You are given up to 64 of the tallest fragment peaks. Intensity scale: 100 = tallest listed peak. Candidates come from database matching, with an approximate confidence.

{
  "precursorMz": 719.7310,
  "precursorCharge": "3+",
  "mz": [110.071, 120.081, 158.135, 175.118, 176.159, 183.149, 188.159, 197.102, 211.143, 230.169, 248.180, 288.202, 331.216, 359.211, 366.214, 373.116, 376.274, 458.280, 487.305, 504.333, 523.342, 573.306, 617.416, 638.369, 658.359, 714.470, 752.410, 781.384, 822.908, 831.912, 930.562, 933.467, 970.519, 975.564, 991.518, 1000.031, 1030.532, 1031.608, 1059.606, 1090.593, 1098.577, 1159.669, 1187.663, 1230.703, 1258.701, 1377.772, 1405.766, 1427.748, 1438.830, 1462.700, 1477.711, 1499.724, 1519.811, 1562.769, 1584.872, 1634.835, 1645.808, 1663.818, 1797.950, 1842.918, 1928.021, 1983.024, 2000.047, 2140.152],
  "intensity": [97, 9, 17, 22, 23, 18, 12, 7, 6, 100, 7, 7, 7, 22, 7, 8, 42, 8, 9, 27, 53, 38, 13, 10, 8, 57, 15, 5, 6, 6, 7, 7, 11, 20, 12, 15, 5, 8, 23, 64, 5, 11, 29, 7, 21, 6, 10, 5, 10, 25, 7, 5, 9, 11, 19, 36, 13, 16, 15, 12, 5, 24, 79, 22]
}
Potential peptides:
* [+229.1629]-EVDK[+229.1629]EQAFNDFK[+229.1629], probability 99%
Modifications: a TMT 6/10/11-plex tag on the N-terminus, a TMT 6/10/11-plex tag on K4 and a TMT 6/10/11-plex tag on K12
Formula: C89[13C]12H156N19[15N]3O29
Backbone bonds with an ion: 11 of 11
From protein: 6-phosphofructo-2-kinase domain-containing protein (NEMVEDRAFT_v1g172607, A7SNT5)
Neutral mass: 2156.171 Da
Stretches of unproven order: none
Ion assignments:
  376.274 y1
  523.342 y2
  638.369 y3
  752.410 y4
  970.519 y6
  1098.577 y7
  1584.872 y9
  359.211 b1
  458.280 b2
  573.306 b3
  930.562 b4
  1059.606 b5
  1187.663 b6
  1258.701 b7
  1405.766 b8
  1519.811 b9
  1634.835 b10
  331.216 a1
  1031.608 a5
  1159.669 a6
  1230.703 a7
  1377.772 a8
  120.081 Imm-F
  230.169 whole tag

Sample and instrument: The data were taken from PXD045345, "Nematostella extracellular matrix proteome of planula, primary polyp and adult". The sample was obtained from Nematostella vectensis. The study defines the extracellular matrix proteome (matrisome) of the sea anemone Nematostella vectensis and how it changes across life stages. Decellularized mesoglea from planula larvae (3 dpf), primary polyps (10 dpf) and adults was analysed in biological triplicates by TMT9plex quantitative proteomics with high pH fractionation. Recorded for this sample: material: decellularized mesoglea (extracellular matrix). Proteolytic enzyme: trypsin. Instrument: Q Exactive.